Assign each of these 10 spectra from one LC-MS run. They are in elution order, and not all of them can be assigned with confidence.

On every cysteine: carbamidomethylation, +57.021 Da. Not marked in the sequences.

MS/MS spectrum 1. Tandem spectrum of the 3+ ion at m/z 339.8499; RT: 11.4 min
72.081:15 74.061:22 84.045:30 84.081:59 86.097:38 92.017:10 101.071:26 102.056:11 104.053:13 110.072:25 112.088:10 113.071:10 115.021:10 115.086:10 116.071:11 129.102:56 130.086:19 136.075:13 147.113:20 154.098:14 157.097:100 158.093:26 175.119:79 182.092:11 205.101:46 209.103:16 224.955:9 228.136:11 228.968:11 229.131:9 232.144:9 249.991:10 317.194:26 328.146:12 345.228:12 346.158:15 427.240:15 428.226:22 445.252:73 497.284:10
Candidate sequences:
1. AHHAAGQAVR [90%]
Calculated mass: 1016.5264 Da | Error: +1.4 ppm
Peak labels: 72.081 imm V, 84.045 imm Q-NH3, 101.071 imm Q, 110.072 imm H, 112.088 imm R-NH3, 158.093 y1-NH3, 175.119 y1, 209.103 b2, 328.146 b3-H2O, 345.228 y3, 346.158 b3

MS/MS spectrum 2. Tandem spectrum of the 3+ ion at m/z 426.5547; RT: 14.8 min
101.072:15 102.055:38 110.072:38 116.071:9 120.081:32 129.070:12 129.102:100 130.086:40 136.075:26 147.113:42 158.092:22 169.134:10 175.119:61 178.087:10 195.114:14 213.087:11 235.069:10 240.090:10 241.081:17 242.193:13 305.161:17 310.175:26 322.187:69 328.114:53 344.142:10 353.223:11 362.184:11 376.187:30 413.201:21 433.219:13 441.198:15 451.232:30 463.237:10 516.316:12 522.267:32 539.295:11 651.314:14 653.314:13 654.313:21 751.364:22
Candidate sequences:
1. KLQEQEAEFR [99%]
Calculated mass: 1276.6412 Da | Error: +0.9 ppm
Peak labels: 101.072 imm Q, 102.055 imm E, 120.081 imm F, 158.092 y1-NH3, 175.119 y1, 305.161 y2-NH3, 322.187 y2, 353.223 b3-NH3, 433.219 y3-H2O, 451.232 y3, 522.267 y4, 651.314 y5

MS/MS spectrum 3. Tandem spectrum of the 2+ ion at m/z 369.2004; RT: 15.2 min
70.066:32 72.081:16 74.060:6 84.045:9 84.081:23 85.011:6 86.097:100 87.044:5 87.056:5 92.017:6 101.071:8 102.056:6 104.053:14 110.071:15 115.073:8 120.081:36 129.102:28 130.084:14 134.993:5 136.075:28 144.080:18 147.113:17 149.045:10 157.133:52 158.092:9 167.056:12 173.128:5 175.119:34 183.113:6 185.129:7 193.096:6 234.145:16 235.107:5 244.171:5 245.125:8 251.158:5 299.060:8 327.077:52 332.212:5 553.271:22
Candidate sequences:
1. ALGSFSR [80%]
Peak labels: 86.097 imm L/I, 120.081 imm F, 157.133 a2, 158.092 y1-NH3, 175.119 y1, 185.129 b2, 235.107 SF internal, 245.125 y2-NH3, 553.271 y5

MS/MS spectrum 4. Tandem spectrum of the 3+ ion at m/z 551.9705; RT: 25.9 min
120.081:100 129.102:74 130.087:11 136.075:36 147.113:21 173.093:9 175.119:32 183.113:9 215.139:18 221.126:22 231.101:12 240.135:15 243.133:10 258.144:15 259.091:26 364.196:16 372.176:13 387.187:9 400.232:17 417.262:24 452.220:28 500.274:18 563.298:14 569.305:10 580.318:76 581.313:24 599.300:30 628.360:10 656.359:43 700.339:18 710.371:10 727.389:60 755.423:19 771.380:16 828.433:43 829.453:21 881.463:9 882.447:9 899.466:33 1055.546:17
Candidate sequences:
1. KEEIVGVATFYNRK [99%]
Calculated mass: 1652.8886 Da | Error: +0.6 ppm
Peak labels: 120.081 imm F, 129.102 y1-H2O, 130.087 y1-NH3, 136.075 imm Y, 147.113 y1, 173.093 AT internal, 215.139 EI-CO internal, 240.135 b2-H2O, 243.133 EI internal, 258.144 b2, 259.091 EE internal, 364.196 y5²⁺, 372.176 EEI internal, 387.187 b3, 400.232 y3-NH3, 417.262 y3, 500.274 b4, 563.298 y4-NH3, 569.305 y10-NH3²⁺, 580.318 y4, 628.360 a6, 656.359 b6, 710.371 y5-NH3, 727.389 y5, 755.423 b7, 828.433 y6, 881.463 y7-H2O, 882.447 y7-NH3, 899.466 y7, 1055.546 y9

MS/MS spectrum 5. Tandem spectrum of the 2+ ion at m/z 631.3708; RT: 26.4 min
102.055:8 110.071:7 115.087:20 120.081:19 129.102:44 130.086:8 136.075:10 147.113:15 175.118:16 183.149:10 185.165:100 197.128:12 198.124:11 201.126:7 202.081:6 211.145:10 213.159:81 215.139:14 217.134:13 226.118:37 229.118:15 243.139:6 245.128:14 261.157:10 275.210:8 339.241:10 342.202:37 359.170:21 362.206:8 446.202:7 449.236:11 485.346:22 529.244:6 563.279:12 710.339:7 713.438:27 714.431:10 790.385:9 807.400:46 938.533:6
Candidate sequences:
1. [Gln->pyro-Glu]-QVLPQPMPIKK [90%]
Calculated mass: 1260.7264 Da | Error: +0.5 ppm
Peak labels: 129.102 y1-H2O, 130.086 y1-NH3, 147.113 y1, 275.210 y2, 485.346 y4, 713.438 y6

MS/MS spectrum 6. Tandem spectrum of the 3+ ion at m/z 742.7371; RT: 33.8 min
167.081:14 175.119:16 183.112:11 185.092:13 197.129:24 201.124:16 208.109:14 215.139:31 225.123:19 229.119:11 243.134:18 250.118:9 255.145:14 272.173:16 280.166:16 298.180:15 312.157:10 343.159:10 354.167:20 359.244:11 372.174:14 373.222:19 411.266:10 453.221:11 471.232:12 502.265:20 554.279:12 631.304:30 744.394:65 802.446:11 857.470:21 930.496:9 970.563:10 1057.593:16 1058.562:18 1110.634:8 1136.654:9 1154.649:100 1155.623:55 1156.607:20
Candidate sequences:
1. EIEVTATQSIPSLLLEETPR [99%]
Calculated mass: 2225.1791 Da | Error: +4.7 ppm
Peak labels: 167.081 PS-H2O internal, 175.119 y1, 183.112 VT-H2O internal, 185.092 PS internal, 201.124 VT internal, 215.139 a2, 225.123 b2-H2O, 229.119 EV internal, 243.134 b2, 255.145 y2-NH3, 272.173 y2, 280.166 SIP-H2O internal, 298.180 SIP internal, 354.167 b3-H2O, 372.174 b3, 373.222 y3, 502.265 y4, 554.279 b5-H2O, 631.304 y5, 744.394 y6, 857.470 y7, 970.563 y8, 1057.593 y9, 1154.649 y10

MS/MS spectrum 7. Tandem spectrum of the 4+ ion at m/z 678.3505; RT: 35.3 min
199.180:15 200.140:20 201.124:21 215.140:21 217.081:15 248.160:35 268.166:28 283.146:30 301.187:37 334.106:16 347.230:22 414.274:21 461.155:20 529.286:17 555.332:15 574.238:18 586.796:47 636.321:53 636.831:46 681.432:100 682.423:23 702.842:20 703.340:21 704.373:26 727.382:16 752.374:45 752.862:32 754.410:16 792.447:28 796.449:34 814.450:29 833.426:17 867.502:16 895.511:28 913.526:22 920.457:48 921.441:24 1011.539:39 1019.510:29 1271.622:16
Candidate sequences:
1. VPGLLHHLASMDYSAVVSEEDLVTK [90%]
Calculated mass: 2709.3684 Da | Error: +1.7 ppm
Peak labels: 248.160 y2, 268.166 PGL internal, 334.106 SMD internal, 347.230 y3, 586.796 y11-NH3²⁺, 636.321 b12²⁺, 704.373 y6, 752.374 b14-H2O²⁺, 833.426 y7, 920.457 y8, 1019.510 y9

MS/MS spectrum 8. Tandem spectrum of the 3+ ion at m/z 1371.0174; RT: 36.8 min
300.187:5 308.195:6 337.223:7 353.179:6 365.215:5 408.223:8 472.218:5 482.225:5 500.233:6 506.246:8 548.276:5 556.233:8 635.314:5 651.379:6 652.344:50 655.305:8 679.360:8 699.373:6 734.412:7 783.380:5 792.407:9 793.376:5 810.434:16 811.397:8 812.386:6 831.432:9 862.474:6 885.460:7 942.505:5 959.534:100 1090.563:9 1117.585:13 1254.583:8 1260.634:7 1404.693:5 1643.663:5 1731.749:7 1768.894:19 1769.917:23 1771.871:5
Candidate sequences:
1. SQQQKPEEEAVSSSQSPTATEIPGPLGSGLMPPLPFFNK [60%]
Peak labels: 308.195 PPL internal, 365.215 IPGP internal, 408.223 y3, 472.218 b4, 500.233 PTATE internal, 635.314 y5-NH3, 652.344 y5, 679.360 b6-H2O, 862.474 y7, 942.505 y8-NH3, 959.534 y8, 1090.563 y9, 1254.583 b11

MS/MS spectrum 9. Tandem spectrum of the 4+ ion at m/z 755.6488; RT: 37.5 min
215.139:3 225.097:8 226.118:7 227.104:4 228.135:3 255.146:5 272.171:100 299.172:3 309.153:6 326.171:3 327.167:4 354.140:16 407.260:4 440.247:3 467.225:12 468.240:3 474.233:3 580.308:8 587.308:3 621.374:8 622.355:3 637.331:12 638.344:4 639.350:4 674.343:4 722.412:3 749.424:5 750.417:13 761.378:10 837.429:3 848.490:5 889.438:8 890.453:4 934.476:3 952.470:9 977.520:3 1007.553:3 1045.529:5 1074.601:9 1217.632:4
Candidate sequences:
1. SHEILGISDPQTLAQVLTAGVQSSLSDPR [99%]
Calculated mass: 3018.5622 Da | Error: +1.3 ppm
Peak labels: 215.139 TL internal, 225.097 b2, 226.118 PQ internal, 228.135 QV internal, 255.146 y2-NH3, 272.171 y2, 299.172 AQV internal, 309.153 PQT-H2O internal, 327.167 PQT internal, 354.140 b3, 440.247 PQTL internal, 467.225 b4, 474.233 y4, 580.308 b5, 587.308 y5, 637.331 b6, 674.343 y6, 750.417 b7, 761.378 y7, 889.438 y8, 934.476 b9-H2O, 952.470 b9, 977.520 y19-NH3²⁺, 1045.529 y10

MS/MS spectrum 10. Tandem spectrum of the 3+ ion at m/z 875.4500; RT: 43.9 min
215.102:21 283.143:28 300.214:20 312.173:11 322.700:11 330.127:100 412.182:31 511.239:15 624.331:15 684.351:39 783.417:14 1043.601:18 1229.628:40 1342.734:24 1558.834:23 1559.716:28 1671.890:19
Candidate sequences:
1. VDDLPGQEVLSELGEFLVSHVWR [90%]
Calculated mass: 2623.3282 Da | Error: -0.0 ppm
Peak labels: 215.102 b2, 330.127 b3, 412.182 PGQE internal, 624.331 PGQEVL internal, 684.351 y5, 783.417 y6, 1229.628 y10, 1342.734 y11, 1671.890 y14

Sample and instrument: The specimen is from Mus musculus. The study asks how diabetes changes the retinal proteome and O-glycoproteome in mice. Retinas from streptozotocin-induced diabetic and vehicle-treated control mice were taken 12 weeks after injection and analysed by global GeLC-MS/MS proteomics, with a separate O-glycan enriched workflow. Sample conditions: strain: C57BL/6J; material: retina; extract: global proteome (no glycan enrichment). Digest: trypsin. Instrument: LTQ Orbitrap Velos, HCD.